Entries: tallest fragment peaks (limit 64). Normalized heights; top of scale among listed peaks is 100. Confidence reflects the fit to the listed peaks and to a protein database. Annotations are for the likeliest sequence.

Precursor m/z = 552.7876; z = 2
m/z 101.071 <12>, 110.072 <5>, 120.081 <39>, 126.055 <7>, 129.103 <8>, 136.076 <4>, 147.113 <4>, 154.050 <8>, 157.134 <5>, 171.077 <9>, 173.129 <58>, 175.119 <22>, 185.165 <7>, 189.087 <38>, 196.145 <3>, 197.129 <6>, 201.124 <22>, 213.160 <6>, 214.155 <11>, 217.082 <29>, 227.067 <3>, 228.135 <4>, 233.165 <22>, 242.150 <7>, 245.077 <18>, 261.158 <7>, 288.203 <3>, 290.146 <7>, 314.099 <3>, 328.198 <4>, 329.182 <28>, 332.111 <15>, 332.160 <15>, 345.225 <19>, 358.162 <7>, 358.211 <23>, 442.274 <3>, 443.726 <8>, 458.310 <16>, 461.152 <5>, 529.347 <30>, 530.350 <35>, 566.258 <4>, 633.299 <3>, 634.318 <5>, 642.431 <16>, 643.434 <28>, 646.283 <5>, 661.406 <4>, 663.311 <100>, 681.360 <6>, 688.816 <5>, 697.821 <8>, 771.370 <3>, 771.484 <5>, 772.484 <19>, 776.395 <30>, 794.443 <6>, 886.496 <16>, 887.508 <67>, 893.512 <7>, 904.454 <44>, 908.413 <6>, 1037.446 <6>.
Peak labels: [(101.071, "imm Q"), (120.081, "imm F"), (173.129, "a2"), (175.119, "y1"), (201.124, "b2"), (290.146, "y2"), (329.182, "b3"), (332.160, "y5^2+"), (358.211, "internal LPF"), (443.726, "y7-H2O^2+"), (566.258, "y4"), (646.283, "y5-NH3"), (663.311, "y5"), (776.395, "y6"), (904.454, "y7")]
Match: TVQLPFEDR (prob. 99%)
PTMs: none
Chemical formula: C49H77N13O16
Calculated mass: 1103.5611 Da
Precursor mass error: -0.4 ppm
Residues whose order the peaks leave open: T1-V2, F6-E7

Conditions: Origin (species): Vibrio cholerae O1 biovar El Tor str. N16961. Cells lysed by French Press, membranes pelleted by ultracentrifugation, SDS-PAGE gel cut into 10 bands, in-gel trypsin digestion, nanoLC-MS/MS on Orbitrap Fusion Lumos, data-dependent acquisition. Recorded for this sample: strain: N16961; material: membrane fraction; fraction: gel band 10. Enzymatic digestion was performed using trypsin. The peptides were measured on Orbitrap Fusion Lumos.